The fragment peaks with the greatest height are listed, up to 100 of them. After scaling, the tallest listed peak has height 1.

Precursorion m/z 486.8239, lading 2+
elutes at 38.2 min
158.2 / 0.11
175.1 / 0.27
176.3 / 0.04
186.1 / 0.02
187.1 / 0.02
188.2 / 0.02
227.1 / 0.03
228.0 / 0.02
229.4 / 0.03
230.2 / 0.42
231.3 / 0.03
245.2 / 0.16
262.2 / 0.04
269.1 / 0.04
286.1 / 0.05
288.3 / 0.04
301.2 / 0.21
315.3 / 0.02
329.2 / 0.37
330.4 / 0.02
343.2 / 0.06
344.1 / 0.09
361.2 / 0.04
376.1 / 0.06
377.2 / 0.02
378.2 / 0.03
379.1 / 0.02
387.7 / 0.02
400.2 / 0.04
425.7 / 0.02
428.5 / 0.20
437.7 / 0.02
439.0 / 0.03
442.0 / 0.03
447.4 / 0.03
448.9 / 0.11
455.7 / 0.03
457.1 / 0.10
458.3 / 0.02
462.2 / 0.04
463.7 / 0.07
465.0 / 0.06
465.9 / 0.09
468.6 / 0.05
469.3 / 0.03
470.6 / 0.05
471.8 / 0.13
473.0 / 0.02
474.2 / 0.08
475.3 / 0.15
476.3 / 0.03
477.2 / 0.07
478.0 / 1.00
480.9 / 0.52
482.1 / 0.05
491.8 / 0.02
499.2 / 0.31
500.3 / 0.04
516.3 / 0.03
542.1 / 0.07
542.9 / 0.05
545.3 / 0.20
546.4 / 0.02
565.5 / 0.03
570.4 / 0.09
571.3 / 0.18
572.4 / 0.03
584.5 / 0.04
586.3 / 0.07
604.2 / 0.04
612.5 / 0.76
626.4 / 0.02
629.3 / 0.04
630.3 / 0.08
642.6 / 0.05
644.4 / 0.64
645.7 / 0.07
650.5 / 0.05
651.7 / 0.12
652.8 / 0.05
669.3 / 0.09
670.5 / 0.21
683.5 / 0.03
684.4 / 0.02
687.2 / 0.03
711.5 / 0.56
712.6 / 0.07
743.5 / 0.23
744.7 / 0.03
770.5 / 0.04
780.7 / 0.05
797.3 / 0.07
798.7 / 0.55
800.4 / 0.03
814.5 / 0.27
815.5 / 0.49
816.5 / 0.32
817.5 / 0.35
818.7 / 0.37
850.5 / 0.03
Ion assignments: y1 175.1 | y2-NH3 245.2 | y2 262.2 | a1 301.2 | b1 329.2 | y3-NH3 344.1 | y3 361.2 | b2 428.5 | y4 474.2 | p-H2O++ 478.0 | b3 499.2 | b3 isotope 500.3 | y5 545.3 | y5 isotope 546.4 | b4 612.5 | y6-H2O 626.4 | y6 644.4 | b5 711.5 | b5 isotope 712.6 | b6 798.7
Rank 1: [TMT6plex]-VVAIVSR
Assignment confidence: firm, 99%
Mass error: +0.2 ppm; Cleavages seen: 6 of 6; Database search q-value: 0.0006

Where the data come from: Organisms in this study: Homo sapiens and Mus musculus. Sample details: material: hippocampus; tmt channels: Ubqln2 knockout and wild type littermates mixed; method: TMT10-plex SPS-MS3, Orbitrap Fusion; fraction: 2. The digestion used trypsin. Fragmentation technique: CID. Expect fragment mass errors of up to 0.5 m/z.